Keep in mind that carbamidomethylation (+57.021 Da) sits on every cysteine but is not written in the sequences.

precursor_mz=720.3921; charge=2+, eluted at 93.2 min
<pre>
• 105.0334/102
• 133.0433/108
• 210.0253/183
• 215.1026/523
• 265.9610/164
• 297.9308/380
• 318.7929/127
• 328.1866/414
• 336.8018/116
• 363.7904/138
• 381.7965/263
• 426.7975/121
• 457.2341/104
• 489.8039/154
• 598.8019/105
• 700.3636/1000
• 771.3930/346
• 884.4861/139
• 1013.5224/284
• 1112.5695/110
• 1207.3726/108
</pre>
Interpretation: DVIVELAPEAQQK
Estimated confidence: firm
PTMs: none
Molecular formula: C63H106N16O22
Precursor error: +2.0 ppm
Matched intensity: 56%
Bond coverage: 6 of 12
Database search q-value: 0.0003
Protein: Activated protein kinase C receptor homolog (Tc00.1047053511211.120, Q4DTN2)
Protein's organism: Trypanosoma cruzi
Order not shown by the fragments: D1-V2, P8-K13
Matched peaks: b2 215.1026, b3 328.1866, y4-NH3 457.2341, y6 700.3636, y7 771.3930, y8 884.4861, y9 1013.5224

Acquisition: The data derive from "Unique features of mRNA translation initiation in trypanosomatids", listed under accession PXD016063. Species listed for the study: Leishmania tarentolae and Trypanosoma cruzi strain CL Brener. The protein sample was treated with trypsin for digestion. Measurements were performed with Q Exactive as the instrument.